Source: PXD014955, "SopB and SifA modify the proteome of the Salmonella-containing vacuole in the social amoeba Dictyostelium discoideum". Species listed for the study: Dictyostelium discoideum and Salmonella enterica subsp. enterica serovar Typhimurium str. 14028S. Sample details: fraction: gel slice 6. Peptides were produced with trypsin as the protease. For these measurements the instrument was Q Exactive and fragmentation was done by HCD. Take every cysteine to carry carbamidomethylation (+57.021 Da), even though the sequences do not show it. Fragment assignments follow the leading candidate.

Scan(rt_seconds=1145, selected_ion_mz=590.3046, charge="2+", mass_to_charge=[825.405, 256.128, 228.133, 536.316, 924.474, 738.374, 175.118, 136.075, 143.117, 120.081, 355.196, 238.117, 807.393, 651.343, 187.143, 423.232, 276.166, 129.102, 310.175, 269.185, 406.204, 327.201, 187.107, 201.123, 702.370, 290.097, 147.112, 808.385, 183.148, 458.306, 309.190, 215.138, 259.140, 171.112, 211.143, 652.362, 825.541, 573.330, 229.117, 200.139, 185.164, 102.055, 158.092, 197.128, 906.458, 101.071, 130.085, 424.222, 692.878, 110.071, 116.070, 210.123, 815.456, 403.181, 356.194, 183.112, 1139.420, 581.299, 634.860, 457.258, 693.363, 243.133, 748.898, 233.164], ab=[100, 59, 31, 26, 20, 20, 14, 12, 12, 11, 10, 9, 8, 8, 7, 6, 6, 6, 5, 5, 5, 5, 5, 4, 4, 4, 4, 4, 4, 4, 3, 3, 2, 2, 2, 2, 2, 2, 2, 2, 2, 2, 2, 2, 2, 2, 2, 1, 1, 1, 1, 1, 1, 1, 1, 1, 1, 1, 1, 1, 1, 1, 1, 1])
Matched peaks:
| m/z | ion |
|---|---|
| 120.08 | imm(F) |
| 158.09 | y(1)-NH3 |
| 175.12 | y(1) |
| 187.11 | internal VS |
| 201.12 | internal DL-CO |
| 228.13 | a(2) |
| 229.12 | internal DL |
| 238.12 | b(2)-H2O |
| 256.13 | b(2) |
| 259.14 | y(2)-NH3 |
| 276.17 | y(2) |
| 290.10 | internal SSD |
| 327.20 | a(3) |
| 355.20 | b(3) |
| 403.18 | internal SSDL |
| 406.20 | y(3)-NH3 |
| 423.23 | y(3) |
| 536.32 | y(4) |
| 581.30 | precursor-H2O++ |
| 651.34 | y(5) |
| 738.37 | y(6) |
| 807.39 | y(7)-H2O |
| 808.39 | y(7)-NH3 |
| 825.41 | y(7) |
| 906.46 | y(8)-H2O |
| 924.47 | y(8) |
Plausible peptides:
- (fo)-NLVSSDLFTR | fairly high, 85%
Calculated monoisotopic mass: 1178.5932 Da; Error: +1.3 ppm; Intensity explained: 77%; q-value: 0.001; Protein: Probable ATP-dependent RNA helicase ddx6 (ddx6, Q54E49); Taxon: Dictyostelium discoideum